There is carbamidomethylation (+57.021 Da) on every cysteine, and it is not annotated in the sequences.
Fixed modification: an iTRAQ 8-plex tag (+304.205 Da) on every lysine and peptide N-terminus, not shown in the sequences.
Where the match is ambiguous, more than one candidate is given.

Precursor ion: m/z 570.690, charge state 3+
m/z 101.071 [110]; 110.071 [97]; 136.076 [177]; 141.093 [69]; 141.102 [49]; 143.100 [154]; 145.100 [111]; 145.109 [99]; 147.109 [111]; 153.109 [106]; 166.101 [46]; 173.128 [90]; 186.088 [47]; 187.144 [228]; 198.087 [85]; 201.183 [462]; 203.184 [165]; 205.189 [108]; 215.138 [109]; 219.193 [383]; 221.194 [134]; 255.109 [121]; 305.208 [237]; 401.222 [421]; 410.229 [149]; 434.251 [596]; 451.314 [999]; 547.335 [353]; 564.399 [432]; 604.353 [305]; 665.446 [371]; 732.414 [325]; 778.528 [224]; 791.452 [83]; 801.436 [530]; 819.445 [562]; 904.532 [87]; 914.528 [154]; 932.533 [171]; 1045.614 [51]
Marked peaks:
451.314,y1 +K
564.399,y2 +L
665.446,y3 +T
778.528,y4 +L
434.251,b1 +E
547.335,b2 +L
604.353,b3 +G
732.414,b4 +Q
819.445,b5 +S
932.533,b6 +I
1045.614,b7 +L
801.436,b5-H2O
914.528,b6-H2O
791.452,a5
904.532,a6
186.088,internal GQ
187.144,internal LT-CO
215.138,internal LT
101.071,Q immonium
305.208,tag ion
Likeliest peptide: ELGQSILTLK
Confidence: 99%
Formula: C63[13C]14H136N18[15N]2O22 | Calculated monoisotopic mass: 1709.0548 Da | Share of listed intensity explained: 66% | Cleavages seen: 9 of 9 | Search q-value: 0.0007 | Protein match: Cilia- and flagella-associated protein 206 (PCOR1329_LOCUS70294, A0ABN9WWD7) | Location: 82-91 | Measured neutral mass: 1709.048 Da

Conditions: organism=Prorocentrum donghaiense. Digested with trypsin. Spectra were recorded on Q Exactive using HCD fragmentation.